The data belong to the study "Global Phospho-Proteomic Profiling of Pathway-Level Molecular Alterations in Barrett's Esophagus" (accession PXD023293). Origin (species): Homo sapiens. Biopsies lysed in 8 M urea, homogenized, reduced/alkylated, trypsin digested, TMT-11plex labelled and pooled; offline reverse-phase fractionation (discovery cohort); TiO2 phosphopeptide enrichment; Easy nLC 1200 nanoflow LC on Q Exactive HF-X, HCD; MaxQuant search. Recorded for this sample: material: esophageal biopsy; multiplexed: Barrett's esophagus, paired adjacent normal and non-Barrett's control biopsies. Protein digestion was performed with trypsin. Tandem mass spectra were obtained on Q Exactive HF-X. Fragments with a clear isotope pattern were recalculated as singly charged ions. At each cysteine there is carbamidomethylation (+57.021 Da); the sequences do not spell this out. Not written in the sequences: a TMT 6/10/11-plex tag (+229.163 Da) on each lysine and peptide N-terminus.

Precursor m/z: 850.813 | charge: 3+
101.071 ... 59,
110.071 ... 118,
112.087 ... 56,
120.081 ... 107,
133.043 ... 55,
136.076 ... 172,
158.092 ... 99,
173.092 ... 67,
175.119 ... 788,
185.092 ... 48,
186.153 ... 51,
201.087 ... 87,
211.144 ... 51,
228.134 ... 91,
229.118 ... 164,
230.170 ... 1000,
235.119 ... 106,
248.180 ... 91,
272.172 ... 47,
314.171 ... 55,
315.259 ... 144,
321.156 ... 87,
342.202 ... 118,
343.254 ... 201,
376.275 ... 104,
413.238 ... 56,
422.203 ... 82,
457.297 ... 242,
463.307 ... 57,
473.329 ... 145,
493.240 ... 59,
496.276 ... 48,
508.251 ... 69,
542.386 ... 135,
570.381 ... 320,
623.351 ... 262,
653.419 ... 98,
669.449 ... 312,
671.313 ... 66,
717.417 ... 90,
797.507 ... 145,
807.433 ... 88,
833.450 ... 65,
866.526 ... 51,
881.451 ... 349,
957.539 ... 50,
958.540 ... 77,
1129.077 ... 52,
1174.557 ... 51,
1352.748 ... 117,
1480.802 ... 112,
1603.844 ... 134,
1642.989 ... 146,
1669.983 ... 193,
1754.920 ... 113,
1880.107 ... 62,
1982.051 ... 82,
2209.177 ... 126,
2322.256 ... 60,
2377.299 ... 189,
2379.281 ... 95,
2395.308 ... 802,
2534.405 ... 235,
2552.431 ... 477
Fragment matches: 175.119 is y1; 508.251 is y4; 671.313 is y5; 881.451 is y7; 1352.748 is y9; 1480.802 is y10; 343.254 is b1; 457.297 is b2; 570.381 is b3; 669.449 is b4; 797.507 is b5; 957.539 is b6; 1669.983 is b10; 1880.107 is b12; 158.092 is y1-NH3; 315.259 is a1; 542.386 is a3; 101.071 is imm Q; 112.087 is imm R-NH3; 120.081 is imm F; 133.043 is imm C(cam); 136.076 is imm Y; 230.170 is tag ion
Proposed sequence: LNLVQCIQNKPLYFADR - 0.99
PTMs: only the fixed ones | Chemical formula: C110[13C]8H190N28[15N]2O30S | Theoretical neutral mass: 2549.4194 Da | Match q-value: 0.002 | Observed mass: 2549.417 Da | Cleavage: one end was not made by the enzyme | Order not shown by the fragments: N9-K10, P11-L12, F14-D16